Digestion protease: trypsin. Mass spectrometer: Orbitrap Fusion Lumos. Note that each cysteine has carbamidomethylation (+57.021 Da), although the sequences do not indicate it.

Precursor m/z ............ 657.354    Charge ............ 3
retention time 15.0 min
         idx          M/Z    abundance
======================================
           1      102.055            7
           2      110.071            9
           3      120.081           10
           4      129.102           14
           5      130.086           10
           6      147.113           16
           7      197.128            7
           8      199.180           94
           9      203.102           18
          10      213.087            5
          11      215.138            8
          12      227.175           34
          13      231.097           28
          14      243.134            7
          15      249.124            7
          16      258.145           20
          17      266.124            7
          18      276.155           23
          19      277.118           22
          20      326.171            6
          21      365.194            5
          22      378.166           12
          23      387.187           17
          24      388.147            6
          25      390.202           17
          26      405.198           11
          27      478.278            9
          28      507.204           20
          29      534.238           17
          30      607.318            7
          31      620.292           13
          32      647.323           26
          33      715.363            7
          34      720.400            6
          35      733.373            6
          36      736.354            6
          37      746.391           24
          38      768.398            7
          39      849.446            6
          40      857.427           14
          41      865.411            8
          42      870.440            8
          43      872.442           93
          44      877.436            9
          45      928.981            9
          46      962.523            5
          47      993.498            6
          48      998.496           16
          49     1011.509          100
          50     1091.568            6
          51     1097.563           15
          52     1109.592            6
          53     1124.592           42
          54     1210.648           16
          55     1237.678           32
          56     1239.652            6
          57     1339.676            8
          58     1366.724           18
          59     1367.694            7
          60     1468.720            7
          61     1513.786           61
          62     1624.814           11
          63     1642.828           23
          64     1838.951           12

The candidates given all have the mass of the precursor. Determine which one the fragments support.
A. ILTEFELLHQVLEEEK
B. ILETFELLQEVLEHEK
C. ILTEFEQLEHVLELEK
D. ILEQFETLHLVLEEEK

It's A: ILTEFELLHQVLEEEK. Ion matches (b and y): 17 for A, 11 for B, 11 for C and 11 for D.

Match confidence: almost certain, 99%
Fragment assignments:
102.055 immonium E
110.071 immonium H
120.081 immonium F
129.102 y1-H2O
130.086 y1-NH3
147.113 y1
197.128 internal LT-H2O
199.180 a2
203.102 y3^2
213.087 internal TE-H2O
215.138 internal LT
227.175 b2
231.097 internal TE
243.134 internal EL
249.124 internal EF-CO
258.145 y2-H2O
266.124 internal HQ
276.155 y2
277.118 internal EF
365.194 internal HQV
378.166 internal TEF
387.187 y3-H2O
390.202 internal FEL
405.198 y3
478.278 internal LHQV
507.204 internal TEFE
534.238 y4
647.323 y5
715.363 b6-H2O
733.373 b6
746.391 y6
857.427 y7-NH3
872.442 y14^2
928.981 y15^2
993.498 y8-H2O
1011.509 y8
1124.592 y9
1237.678 y10
1366.724 y11
1513.786 y12
1624.814 y13-H2O
1642.828 y13
1838.951 y15-H2O